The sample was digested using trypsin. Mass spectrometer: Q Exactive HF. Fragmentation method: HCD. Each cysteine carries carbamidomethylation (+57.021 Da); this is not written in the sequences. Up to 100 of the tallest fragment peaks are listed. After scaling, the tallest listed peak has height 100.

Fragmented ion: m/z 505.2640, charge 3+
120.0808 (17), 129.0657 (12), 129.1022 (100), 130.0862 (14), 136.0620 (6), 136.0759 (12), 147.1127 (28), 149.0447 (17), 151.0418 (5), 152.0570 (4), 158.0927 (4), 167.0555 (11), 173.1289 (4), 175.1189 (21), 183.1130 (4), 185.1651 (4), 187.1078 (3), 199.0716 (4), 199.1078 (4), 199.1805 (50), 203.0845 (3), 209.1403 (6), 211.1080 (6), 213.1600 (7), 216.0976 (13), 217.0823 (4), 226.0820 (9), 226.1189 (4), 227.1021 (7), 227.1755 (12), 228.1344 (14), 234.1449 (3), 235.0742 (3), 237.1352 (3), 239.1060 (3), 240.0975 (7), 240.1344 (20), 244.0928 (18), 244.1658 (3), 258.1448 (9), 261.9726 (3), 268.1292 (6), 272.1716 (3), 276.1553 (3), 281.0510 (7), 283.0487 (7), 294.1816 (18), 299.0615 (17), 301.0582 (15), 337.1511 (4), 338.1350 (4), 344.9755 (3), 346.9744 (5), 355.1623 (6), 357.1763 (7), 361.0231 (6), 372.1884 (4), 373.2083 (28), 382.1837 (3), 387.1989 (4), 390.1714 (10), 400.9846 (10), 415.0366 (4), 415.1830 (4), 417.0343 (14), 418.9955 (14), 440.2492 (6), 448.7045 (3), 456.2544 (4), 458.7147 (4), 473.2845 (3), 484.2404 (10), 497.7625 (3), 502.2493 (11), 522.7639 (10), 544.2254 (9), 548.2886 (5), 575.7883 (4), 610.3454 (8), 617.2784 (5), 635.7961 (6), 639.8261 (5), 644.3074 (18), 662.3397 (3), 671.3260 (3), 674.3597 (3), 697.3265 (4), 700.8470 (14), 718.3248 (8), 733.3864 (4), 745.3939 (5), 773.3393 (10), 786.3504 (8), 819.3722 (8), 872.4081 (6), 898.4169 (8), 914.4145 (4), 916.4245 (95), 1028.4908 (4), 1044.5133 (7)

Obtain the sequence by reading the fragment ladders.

Precursor record: m/z 505.2640 | charge 3+ | neutral mass 1512.770 Da.

The y ladder begins at 19.018 (water plus a proton) and is read from the C-terminus:
y1 147.1127: +128.0949 = K
y2 276.1553: +129.0426 = E
y3 373.2083: +97.0530 = P
y4 502.2493: +129.0410 = E
y5 617.2784: +115.0291 = D
y6 718.3248: +101.0464 = T
y7 819.3722: +101.0474 = T
y8 916.4245: +97.0523 = P
y9 1044.5133: +128.0888 = K
Intact peptide (MH+) less the final y ion: 469.26 = residues left unassigned

Partial sequence: (469.26 Da)KPTTDEPEK.

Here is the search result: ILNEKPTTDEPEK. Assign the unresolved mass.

469.26 Da is ILNE, whose residues add up to 469.254.
Its calculated mass is 1512.767 Da, and the precursor gives 1512.770.

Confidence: secure, 99%
Fragment annotation: [(129.1022, "y1-H2O"), (130.0862, "y1-NH3"), (147.1127, "y1"), (187.1078, "y3^2"), (199.1805, "a2"), (227.1755, "b2"), (258.1448, "y2-H2O"), (276.1553, "y2"), (357.1763, "int. LNE"), (372.1884, "int. NEK"), (373.2083, "y3"), (415.1830, "int. PTTD"), (440.2492, "b8-H2O^2"), (458.7147, "y8^2"), (484.2404, "y4-H2O"), (497.7625, "b9-H2O^2"), (502.2493, "y4"), (522.7639, "y9^2"), (544.2254, "int. PTTDE"), (617.2784, "y5"), (635.7961, "y11-NH3^2"), (644.3074, "y11^2"), (700.8470, "y12^2"), (718.3248, "y6"), (819.3722, "y7"), (898.4169, "y8-H2O"), (916.4245, "y8"), (1044.5133, "y9")]